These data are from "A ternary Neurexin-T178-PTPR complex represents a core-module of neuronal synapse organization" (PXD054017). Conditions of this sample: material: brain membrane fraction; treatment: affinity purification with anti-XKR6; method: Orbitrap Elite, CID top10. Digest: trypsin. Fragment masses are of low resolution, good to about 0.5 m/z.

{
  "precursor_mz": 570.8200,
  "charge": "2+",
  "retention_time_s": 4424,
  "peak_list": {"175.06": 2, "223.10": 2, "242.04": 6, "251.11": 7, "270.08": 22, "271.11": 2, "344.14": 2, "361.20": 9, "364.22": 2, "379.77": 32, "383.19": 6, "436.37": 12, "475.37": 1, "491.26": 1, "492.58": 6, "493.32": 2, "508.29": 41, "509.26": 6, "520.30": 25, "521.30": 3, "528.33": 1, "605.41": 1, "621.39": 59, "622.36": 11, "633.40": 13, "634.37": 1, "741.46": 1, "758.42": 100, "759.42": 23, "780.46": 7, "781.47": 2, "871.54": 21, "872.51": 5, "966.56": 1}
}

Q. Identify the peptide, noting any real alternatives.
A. [+27.9949]-GALIHLFWR
Reliability: probable, 90%

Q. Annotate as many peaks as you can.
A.
| m/z | ion |
|---|---|
| 361.20 | y2 |
| 508.29 | y3 |
| 621.39 | y4 |
| 758.42 | y5 |
| 379.77 | y5²⁺ |
| 871.54 | y6 |
| 436.37 | y6²⁺ |
| 270.08 | b3 |
| 383.19 | b4 |
| 520.30 | b5 |
| 633.40 | b6 |
| 780.46 | b7 |
| 242.04 | a3 |
| 509.26 | y3 13C |
| 521.30 | b5 13C |
| 622.36 | y4 13C |
| 634.37 | b6 13C |
| 759.42 | y5 13C |
| 781.47 | b7 13C |
| 872.51 | y6 13C |